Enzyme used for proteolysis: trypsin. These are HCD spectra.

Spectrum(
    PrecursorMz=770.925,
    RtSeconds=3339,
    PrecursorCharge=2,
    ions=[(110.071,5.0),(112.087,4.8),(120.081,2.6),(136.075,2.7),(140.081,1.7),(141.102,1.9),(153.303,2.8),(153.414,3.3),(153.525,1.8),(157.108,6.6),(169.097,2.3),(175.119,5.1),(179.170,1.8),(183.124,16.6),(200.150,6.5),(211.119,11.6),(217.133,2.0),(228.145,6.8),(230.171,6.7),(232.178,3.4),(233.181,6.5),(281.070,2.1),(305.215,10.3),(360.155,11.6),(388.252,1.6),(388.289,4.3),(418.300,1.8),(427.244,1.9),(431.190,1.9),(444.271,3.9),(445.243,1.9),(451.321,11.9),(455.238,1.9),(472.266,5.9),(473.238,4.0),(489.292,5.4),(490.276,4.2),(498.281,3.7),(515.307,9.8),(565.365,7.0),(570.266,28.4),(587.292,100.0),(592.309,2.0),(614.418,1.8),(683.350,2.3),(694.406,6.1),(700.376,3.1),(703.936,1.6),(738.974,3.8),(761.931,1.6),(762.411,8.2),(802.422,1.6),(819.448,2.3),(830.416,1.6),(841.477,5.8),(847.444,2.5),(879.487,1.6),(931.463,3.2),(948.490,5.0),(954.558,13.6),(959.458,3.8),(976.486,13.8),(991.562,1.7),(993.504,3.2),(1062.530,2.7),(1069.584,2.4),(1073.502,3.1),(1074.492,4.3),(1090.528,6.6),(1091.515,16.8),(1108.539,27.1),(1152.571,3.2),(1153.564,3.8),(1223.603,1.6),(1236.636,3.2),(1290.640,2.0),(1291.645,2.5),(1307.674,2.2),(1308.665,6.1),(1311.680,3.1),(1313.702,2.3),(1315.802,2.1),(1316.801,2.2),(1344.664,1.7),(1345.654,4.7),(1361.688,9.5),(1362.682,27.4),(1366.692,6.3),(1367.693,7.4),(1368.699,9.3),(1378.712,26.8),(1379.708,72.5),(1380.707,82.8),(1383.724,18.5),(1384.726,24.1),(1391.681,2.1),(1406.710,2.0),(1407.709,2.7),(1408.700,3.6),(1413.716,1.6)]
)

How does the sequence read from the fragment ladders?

The precursor, m/z 770.925 with charge state 2+, has neutral mass 1539.835 Da.

In the y series, reading runs from the C-terminus and begins at water plus a proton (19.018):
y1 451.321: +432.303 = K(+304.21)
y2 565.365: +114.044 = N
y3 694.406: +129.041 = E
y4 841.477: +147.071 = F
y5 954.558: +113.081 = L/I
y6 1069.584: +115.026 = D
y8 1313.702: +244.118 = tentatively F + P, or L/I + M, order unknown
From the final y ion to the whole peptide (MH+): 227.14 = tentatively A + R, or L/I + N, or Q + V, order unknown

In the b series, reading runs from the N-terminus and begins at a proton (1.007):
b2 228.145: +227.138 = tentatively A + R, or L/I + N, or Q + V, order unknown
b4 472.266: +244.121 = tentatively F + P, or L/I + M, order unknown
b5 587.292: +115.026 = D
b6 700.376: +113.084 = L/I
b7 847.444: +147.068 = F
b8 976.486: +129.042 = E
b9 1090.528: +114.042 = N
Last b -> MH+ - H2O (whole peptide): 432.30 = K(+304.21)

These singly charged ions give only part of the sequence: [227.138][244.121]DLFENK(tmtpro). Read L as L or I.

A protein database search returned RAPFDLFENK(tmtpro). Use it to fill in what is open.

- RA: calculated 227.138, observed 227.138
- PF: calculated 244.121, observed 244.121
Calculated mass 1539.837 Da; observed 1539.835 Da.

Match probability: 99%
Fragment annotation: 451.321 (y1 +K(tmtpro)) | 565.365 (y2 +N) | 694.406 (y3 +E) | 841.477 (y4 +F) | 954.558 (y5 +L) | 1069.584 (y6 +D) | 1313.702 (y8 +PF) | 228.145 (b2 +RA) | 472.266 (b4 +PF) | 587.292 (b5 +D) | 700.376 (b6 +L) | 847.444 (b7 +F) | 976.486 (b8 +E) | 1090.528 (b9 +N) | 211.119 (b2-NH3) | 455.238 (b4-NH3) | 570.266 (b5-NH3) | 683.350 (b6-NH3) | 830.416 (b7-NH3) | 959.458 (b8-NH3) | 1073.502 (b9-NH3) | 200.150 (a2) | 444.271 (a4) | 819.448 (a7) | 948.490 (a8) | 1062.530 (a9) | 762.411 (parent-NH3 2+) | 360.155 (int(PFD)) | 431.190 (int(APFD)) | 473.238 (int(PFDL)) | 112.087 (imm. R-NH3) | 120.081 (imm. F) | 305.215 (intact tag)